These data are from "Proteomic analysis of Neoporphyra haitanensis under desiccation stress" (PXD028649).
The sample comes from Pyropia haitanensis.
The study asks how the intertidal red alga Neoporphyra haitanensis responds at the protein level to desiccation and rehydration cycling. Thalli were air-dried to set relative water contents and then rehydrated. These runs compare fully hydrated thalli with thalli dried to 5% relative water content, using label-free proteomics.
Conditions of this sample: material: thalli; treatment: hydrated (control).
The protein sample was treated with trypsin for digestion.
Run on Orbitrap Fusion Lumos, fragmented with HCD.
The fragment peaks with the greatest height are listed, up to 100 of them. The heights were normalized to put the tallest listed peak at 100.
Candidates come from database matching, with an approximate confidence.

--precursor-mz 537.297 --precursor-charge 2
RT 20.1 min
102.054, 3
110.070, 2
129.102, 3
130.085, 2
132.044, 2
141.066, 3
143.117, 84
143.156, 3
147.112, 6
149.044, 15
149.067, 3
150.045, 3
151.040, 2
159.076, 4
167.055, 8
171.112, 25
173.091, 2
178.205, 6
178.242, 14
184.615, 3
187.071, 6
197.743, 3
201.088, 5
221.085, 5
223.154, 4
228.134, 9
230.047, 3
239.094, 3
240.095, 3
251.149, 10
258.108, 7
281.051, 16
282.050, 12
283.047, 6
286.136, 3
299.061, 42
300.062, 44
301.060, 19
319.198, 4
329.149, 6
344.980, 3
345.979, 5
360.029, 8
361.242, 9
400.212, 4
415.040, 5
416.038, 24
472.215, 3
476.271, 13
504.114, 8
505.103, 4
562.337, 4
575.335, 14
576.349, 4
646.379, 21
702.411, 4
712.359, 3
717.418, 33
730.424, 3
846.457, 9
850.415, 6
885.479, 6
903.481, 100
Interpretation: AVGEAAVDTLK
Certainty: confident
Alternative assignments: n/a
Mods: none; Chemical formula: C46H80N12O17; Theoretical neutral mass: 1072.5764 Da; Matched intensity: 52%; Bonds covered: 8 of 10; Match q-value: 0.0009; From protein: Uncharacterized protein (I4F81_011927, A0ACC3CI49); Measured neutral mass: 1072.579 Da; Residues the ladder does not order: A1-V2, T9-L10
Peak identities: [(102.054, "E immonium"), (129.102, "y1-H2O"), (130.085, "y1-NH3"), (143.117, "a2"), (147.112, "y1"), (159.076, "int(GE-CO)"), (171.112, "b2"), (173.091, "int(EA-CO)"), (187.071, "int(GE)"), (201.088, "int(EA)"), (228.134, "b3"), (240.095, "int(GEA-H2O)"), (258.108, "int(GEA)"), (361.242, "y3"), (476.271, "y4"), (575.335, "y5"), (646.379, "y6"), (717.418, "y7"), (846.457, "y8"), (885.479, "y9-H2O"), (903.481, "y9")]